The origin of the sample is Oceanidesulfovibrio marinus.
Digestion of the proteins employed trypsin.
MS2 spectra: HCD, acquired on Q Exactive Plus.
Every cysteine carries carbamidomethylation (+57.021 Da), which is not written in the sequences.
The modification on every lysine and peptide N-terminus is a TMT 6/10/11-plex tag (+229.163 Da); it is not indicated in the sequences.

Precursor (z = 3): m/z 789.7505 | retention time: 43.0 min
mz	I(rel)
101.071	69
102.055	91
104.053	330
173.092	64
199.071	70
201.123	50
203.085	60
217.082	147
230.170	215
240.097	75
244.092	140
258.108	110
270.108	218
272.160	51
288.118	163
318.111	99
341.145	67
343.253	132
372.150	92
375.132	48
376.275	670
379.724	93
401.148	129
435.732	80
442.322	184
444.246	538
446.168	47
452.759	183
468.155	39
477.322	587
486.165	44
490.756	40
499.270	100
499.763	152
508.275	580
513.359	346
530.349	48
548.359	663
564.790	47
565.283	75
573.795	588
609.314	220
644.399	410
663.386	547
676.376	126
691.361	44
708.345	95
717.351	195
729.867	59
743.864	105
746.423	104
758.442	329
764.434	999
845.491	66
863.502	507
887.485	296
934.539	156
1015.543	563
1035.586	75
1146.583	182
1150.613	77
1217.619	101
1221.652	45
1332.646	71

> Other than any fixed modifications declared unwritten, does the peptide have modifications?
No modification to report.

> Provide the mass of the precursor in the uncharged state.
2366.230 Da. Working: subtract the proton mass 1.00728 from the m/z, then multiply by 3.

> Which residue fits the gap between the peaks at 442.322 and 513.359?
Gap 71.037: alanine (A), residue mass 71.037.

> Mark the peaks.
y1 +K 376.275
y2 +T 477.322
y3 +A 548.359
y4 +D 663.386
y5 +T 764.434
y6 +V 863.502
y7 +A 934.539
y8 +T 1035.586
y9 +D 1150.613
y10 +A 1221.652
b1 +I 343.253
b2 +V 442.322
b3 +A 513.359
b4 +M 644.399
b5 +N 758.442
b6 +E 887.485
b7 +Q 1015.543
b8 +M 1146.583
b9 +A 1217.619
b10 +D 1332.646
y3-H2O 530.349
y5-H2O 746.423
y6-H2O 845.491
internal TA 173.092
internal DT-H2O 199.071
internal VT 201.123
internal AM 203.085
internal DT 217.082
internal EQ-H2O 240.097
internal NE 244.092
internal EQ 258.108
internal ADT-H2O 270.108
internal TAV 272.160
internal ADT 288.118
internal MAD 318.111
internal NEQ 372.150
internal MNE 375.132
internal AMNE 446.168
Imm-Q 101.071
Imm-E 102.055
Imm-M 104.053
whole tag 230.170

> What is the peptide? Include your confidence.
- IVAMNEQMADTAVTDATK - 99%

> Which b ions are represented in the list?
b1, b2, b3, b4, b5, b6, b7, b8, b9 and b10.

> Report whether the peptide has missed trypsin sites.
No site was missed.

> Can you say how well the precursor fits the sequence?
The m/z should be 789.7482 in theory, so the error is +2.9 ppm.

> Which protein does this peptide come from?
HAMP domain-containing protein (E8L03_10470, A0ABX6NFI5), residues 293 to 310; the same sequence is also encoded elsewhere (other genes: 1).